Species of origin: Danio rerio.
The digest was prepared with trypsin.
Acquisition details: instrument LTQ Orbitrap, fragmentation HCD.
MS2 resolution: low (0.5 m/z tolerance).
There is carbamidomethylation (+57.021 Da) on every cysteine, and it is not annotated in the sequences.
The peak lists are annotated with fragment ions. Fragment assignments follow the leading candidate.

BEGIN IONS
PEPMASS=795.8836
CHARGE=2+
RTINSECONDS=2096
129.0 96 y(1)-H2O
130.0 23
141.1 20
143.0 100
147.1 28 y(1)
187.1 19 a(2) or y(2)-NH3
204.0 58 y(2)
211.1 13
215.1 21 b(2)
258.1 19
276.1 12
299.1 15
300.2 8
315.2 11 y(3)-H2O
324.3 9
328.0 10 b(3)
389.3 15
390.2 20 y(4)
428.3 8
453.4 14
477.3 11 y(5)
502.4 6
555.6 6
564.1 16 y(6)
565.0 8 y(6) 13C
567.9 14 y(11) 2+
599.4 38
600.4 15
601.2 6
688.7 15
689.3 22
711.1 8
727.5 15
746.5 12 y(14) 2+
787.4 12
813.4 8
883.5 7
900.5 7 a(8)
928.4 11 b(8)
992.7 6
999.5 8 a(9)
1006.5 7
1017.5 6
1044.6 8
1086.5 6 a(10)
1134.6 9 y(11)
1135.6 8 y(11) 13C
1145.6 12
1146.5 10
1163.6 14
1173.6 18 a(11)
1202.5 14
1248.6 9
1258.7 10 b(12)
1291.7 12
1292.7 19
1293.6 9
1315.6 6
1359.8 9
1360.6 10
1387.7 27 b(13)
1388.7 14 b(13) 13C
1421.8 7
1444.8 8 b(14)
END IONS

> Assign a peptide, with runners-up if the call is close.
VDLEGEREVSSGEGK (confidence 0.99)

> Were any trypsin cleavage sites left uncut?
The number of missed sites is 1: after R7.

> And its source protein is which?
small monomeric GTPase (rap2b, Q7SY59), residues 118 to 132.